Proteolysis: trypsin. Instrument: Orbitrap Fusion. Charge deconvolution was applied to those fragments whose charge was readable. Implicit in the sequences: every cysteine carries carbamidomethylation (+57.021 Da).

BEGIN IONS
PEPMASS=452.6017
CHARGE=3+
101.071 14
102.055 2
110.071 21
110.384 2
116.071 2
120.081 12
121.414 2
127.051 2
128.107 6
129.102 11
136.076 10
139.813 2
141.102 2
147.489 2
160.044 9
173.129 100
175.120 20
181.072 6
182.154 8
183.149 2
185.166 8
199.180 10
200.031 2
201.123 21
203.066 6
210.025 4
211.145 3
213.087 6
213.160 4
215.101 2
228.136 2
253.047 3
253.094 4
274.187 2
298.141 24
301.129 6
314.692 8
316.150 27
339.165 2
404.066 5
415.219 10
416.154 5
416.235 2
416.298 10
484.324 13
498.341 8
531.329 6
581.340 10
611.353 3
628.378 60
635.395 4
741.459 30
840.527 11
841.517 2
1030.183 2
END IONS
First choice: TVDSLVLPDLKR, near certain
Formula: C60H106N16O19
Mass error: +0.9 ppm
Explained intensity: 64%
Cleavages seen: 8 of 11
Order not shown by the fragments: T1-V2, S4-L5, L10-K11
Ions assigned: [(175.120, "y1 +R"), (416.298, "y3 +LK"), (531.329, "y4 +D"), (628.378, "y5 +P"), (314.692, "y5++"), (741.459, "y6 +L"), (840.527, "y7 +V"), (201.123, "b2 +TV"), (316.150, "b3 +D"), (611.353, "y5-NH3"), (298.141, "b3-H2O"), (173.129, "a2"), (183.149, "LP-CO internal"), (185.166, "LV-CO internal"), (203.066, "DS internal"), (211.145, "LP internal"), (213.087, "PD internal"), (213.160, "LV internal"), (215.101, "VD internal"), (415.219, "VDSL internal")]